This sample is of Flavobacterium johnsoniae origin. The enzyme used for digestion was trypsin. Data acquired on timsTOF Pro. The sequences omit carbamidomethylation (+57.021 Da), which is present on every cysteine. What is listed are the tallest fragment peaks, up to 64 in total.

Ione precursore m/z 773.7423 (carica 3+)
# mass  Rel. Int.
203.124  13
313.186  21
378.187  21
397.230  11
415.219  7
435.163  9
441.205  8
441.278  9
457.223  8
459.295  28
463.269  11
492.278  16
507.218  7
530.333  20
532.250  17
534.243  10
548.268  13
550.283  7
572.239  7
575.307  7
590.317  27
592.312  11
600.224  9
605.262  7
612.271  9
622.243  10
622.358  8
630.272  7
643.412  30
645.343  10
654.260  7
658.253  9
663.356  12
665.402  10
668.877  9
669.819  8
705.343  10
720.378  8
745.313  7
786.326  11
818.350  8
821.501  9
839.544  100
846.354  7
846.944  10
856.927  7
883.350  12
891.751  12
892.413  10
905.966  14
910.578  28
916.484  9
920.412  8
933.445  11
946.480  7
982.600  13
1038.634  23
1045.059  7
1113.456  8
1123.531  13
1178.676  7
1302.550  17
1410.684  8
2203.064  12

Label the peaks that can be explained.
459.295 = y4, 530.333 = y5 +A, 643.412 = y6 +I, 839.544 = y8 +PV, 910.578 = y9 +A, 1038.634 = y11 +GA, 1045.059 = y23 2+, 378.187 = b3 +MVF, 592.312 = b5 +IT, 663.356 = b6 +A, 720.378 = b7 +G, 1123.531 = b12, 668.877 = y15-H2O 2+, 645.343 = b6-H2O, 203.124 = a2, 313.186 = internal IAQ

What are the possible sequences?
MVFITAGMGGGTGTGAAPVIAQLAK
ID confidence: 0.99